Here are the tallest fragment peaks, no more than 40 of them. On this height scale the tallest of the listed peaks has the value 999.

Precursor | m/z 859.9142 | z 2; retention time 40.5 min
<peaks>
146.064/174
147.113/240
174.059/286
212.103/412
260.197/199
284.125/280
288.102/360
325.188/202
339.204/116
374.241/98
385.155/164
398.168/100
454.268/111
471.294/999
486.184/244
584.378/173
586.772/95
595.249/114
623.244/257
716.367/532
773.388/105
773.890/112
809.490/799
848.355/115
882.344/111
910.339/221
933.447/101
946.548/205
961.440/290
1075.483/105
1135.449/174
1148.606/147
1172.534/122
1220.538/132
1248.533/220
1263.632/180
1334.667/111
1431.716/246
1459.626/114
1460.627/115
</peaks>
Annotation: a1 146.064, y1 147.113, b1 174.059, NP internal 212.103, y2 260.197, PAD internal 284.125, b2 288.102, LPN internal 325.188, PQL internal 339.204, y3 374.241, b3 385.155, NPAD internal 398.168, y4-NH3 454.268, y4 471.294, PADSD internal 486.184, y5 584.378, PADSDH internal 623.244, y13++ 716.367, y14++ 773.388, y14++ 13C 773.890, y7 809.490, a8 882.344, b8 910.339, y8 946.548, b10 1135.449, y10 1148.606, a11 1220.538, b11 1248.533, y11 1263.632, y12 1334.667, y13 1431.716, b13 1459.626, b13 13C 1460.627
Candidates:
- (+42.01)-MNPADSDHPQLPNIK (very strong, 99%)
Formula: C73H115N21O25S; Mass error: +2.6 ppm; Matched intensity: 89%; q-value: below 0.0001; Precursor neutral mass: 1717.814 Da

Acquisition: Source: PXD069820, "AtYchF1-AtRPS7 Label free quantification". Material from Arabidopsis thaliana was analysed. Conditions of this sample: material: whole seedlings; time: 11 days old. Peptides were produced with trypsin as the protease. Setup: Orbitrap Fusion Lumos, HCD.